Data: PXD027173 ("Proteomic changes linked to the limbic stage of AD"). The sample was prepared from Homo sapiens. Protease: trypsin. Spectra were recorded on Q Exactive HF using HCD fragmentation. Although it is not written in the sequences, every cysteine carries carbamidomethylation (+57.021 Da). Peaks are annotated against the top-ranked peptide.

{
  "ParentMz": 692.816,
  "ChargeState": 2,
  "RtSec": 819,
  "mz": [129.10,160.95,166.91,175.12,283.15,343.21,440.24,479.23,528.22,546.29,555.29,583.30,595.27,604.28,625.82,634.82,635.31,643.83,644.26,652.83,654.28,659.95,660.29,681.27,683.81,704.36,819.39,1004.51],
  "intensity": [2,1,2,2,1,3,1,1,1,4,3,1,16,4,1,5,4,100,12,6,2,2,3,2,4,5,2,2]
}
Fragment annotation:
y1	175.12
y3	343.21
y6	704.36
y7	819.39
y9	1004.51
b6	681.27
b3-H3PO4	283.15
b6-H3PO4	583.30
precursor-H3PO4++	643.83
precursor-H2O++	683.81
Plausible peptides: {"RGS[Phospho]GKDSHHPAR": "fairly confident, 90%"}
Modifications: phosphorylation on S3 | Intensity explained: 63% | Bonds covered: 5 of 11 | Protein's organism: Homo sapiens | Neutral mass: 1383.617 Da